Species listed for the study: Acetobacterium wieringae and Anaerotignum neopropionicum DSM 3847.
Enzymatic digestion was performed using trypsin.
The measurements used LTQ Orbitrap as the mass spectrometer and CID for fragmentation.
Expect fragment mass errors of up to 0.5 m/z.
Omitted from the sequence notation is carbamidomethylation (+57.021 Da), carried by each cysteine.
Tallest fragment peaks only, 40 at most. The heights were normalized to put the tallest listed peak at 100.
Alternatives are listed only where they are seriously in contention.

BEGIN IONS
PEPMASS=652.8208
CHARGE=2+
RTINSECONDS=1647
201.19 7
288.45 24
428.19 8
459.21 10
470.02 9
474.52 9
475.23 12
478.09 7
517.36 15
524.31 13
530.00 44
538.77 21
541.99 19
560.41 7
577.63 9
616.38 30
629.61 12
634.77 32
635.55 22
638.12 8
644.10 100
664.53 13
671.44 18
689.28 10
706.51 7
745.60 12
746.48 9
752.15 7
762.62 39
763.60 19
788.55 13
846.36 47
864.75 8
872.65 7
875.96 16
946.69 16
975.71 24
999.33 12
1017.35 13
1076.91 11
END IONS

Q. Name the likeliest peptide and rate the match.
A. DLTETEVNDLR
Estimated probability: 99%

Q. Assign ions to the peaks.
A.
288.45	y2
517.36	y4
616.38	y5
745.60	y6
846.36	y7
975.71	y8
1076.91	y9
459.21	b4
560.41	b5
689.28	b6
788.55	b7
530.00	y9-H2O^2
671.44	b6-H2O
201.19	a2
644.10	p-H2O^2